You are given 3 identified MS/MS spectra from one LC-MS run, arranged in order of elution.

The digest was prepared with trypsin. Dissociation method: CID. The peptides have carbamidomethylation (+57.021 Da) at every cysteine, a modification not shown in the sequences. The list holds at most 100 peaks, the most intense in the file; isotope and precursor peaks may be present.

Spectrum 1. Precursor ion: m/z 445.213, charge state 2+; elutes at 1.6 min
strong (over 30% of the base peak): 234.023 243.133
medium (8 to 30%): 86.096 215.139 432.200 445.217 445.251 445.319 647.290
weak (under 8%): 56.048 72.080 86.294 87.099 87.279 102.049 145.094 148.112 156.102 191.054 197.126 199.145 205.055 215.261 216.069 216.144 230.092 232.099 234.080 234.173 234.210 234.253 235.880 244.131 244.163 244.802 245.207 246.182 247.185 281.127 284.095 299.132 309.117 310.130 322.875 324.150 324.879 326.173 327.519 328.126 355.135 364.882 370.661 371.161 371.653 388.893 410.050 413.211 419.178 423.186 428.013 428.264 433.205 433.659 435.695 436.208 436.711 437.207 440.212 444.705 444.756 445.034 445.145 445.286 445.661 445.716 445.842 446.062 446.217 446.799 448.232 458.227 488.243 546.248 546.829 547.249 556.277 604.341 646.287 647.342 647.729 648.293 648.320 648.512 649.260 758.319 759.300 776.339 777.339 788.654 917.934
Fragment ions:
* 432.200 = y3
* 546.248 = y4
* 647.290 = y5
* 324.150 = y5++
* 776.339 = y6
* 243.133 = b2
* 458.227 = b4
* 758.319 = y6-H2O
* 759.300 = y6-NH3
* 326.173 = b3-H2O
* 440.212 = b4-H2O
* 215.139 = a2
* 436.208 = p-H2O++
* 445.217 = p++
* 86.096 = Imm-L/I
* 87.099 = Imm-L/I M+1
* 216.144 = a2 M+1
* 433.205 = y3 M+1
* 436.711 = p-H2O++ M+1
* 547.249 = y4 M+1
* 648.293 = y5 M+1
* 777.339 = y6 M+1
Leading candidate: IETNPCR
Conf.: 0.95
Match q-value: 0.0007

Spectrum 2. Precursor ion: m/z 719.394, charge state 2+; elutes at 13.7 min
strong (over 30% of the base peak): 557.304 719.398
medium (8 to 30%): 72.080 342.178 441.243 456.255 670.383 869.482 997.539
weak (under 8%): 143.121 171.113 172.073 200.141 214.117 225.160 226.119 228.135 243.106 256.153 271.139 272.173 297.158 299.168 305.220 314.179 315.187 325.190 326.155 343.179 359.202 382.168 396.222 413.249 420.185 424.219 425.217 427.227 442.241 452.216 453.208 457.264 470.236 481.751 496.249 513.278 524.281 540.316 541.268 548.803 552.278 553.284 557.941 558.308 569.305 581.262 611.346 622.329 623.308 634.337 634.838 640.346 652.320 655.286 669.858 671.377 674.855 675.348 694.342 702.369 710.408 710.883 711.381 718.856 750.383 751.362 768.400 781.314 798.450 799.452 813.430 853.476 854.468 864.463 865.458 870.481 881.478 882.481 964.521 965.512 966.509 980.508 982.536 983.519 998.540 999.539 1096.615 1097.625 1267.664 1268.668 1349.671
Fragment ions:
* 272.173 = y2
* 359.202 = y3
* 456.255 = y4
* 557.304 = y5
* 670.383 = y6
* 798.450 = y7
* 869.482 = y8
* 997.539 = y9
* 1096.615 = y10
* 548.803 = y10++
* 1267.664 = y12
* 634.337 = y12++
* 669.858 = y13++
* 171.113 = b2
* 228.135 = b3
* 342.178 = b4
* 441.243 = b5
* 569.305 = b6
* 640.346 = b7
* 768.400 = b8
* 881.478 = b9
* 982.536 = b10
* 980.508 = y9-NH3
* 424.219 = b5-NH3
* 552.278 = b6-NH3
* 622.329 = b7-H2O
* 623.308 = b7-NH3
* 750.383 = b8-H2O
* 751.362 = b8-NH3
* 864.463 = b9-NH3
* 964.521 = b10-H2O
* 965.512 = b10-NH3
* 143.121 = a2
* 200.141 = a3
* 413.249 = a5
* 710.883 = p-NH3++
* 719.398 = p++
* 172.073 = internal-GN
* 214.117 = internal-NV
* 243.106 = internal-AGN
* 271.139 = internal-GNV
* 299.168 = internal-VQA
* 427.227 = internal-VQAQ
* 72.080 = Imm-V
* 343.179 = b4 M+1
* 553.284 = b6-NH3 M+1
* 558.308 = y5 M+1
* 634.838 = y12++ M+1
* 711.381 = p-NH3++ M+1
* 799.452 = y7 M+1
* 870.481 = y8 M+1
* 882.481 = b9 M+1
* 966.509 = b10-NH3 M+1
* 998.540 = y9 M+1
* 999.539 = y9 M+2
* 1097.625 = y10 M+1
* 1268.668 = y12 M+1
Leading candidate: VAGNVQAQITPSPR
Conf.: 0.99
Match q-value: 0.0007

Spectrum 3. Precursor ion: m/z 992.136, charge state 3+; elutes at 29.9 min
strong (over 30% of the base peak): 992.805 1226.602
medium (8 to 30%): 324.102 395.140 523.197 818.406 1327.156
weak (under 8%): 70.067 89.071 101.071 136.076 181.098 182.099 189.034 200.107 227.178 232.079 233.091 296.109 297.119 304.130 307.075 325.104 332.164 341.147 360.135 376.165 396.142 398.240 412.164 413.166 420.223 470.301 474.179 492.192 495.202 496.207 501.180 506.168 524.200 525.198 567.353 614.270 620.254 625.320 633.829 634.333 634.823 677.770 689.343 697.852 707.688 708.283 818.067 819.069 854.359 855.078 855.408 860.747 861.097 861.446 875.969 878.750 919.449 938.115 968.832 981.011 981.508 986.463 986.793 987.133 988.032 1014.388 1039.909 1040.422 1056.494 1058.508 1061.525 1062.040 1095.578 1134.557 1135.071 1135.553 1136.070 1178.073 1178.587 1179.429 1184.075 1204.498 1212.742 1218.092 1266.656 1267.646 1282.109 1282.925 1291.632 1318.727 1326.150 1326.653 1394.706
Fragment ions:
* 420.223 = y4
* 919.449 = y9
* 1056.494 = y10
* 1266.656 = y12
* 633.829 = y12++
* 1394.706 = y13
* 697.852 = y13++
* 981.011 = y18++
* 1134.557 = y20++
* 1178.073 = y21++
* 1226.602 = y22++
* 1326.150 = y24++
* 324.102 = b2
* 395.140 = b3
* 523.197 = b4
* 620.254 = b5
* 854.359 = b7
* 1014.388 = b8
* 625.320 = y12-NH3++
* 689.343 = y13-NH3++
* 1218.092 = y22-NH3++
* 1282.109 = y23-NH3++
* 506.168 = b4-NH3
* 296.109 = a2
* 495.202 = a4
* 986.463 = p-NH3+++
* 227.178 = internal-LL
* 332.164 = internal-PSF
* 341.147 = internal-PNE
* 360.135 = internal-CAQ
* 492.192 = internal-PSFC
* 501.180 = internal-CPNE
* 70.067 = Imm-P
* 101.071 = Imm-Q
* 136.076 = Imm-Y
* 325.104 = b2 M+1
* 396.142 = b3 M+1
* 496.207 = a4 M+1
* 524.200 = b4 M+1
* 634.333 = y12++ M+1
* 981.508 = y18++ M+1
* 986.793 = p-NH3+++ M+1
* 987.133 = p-NH3+++ M+2
* 1326.653 = y24++ M+1
* 1327.156 = y24++ M+2
Leading candidate: YCAQPSFCPNELLQPLHDLAAEASSR
Conf.: 0.90
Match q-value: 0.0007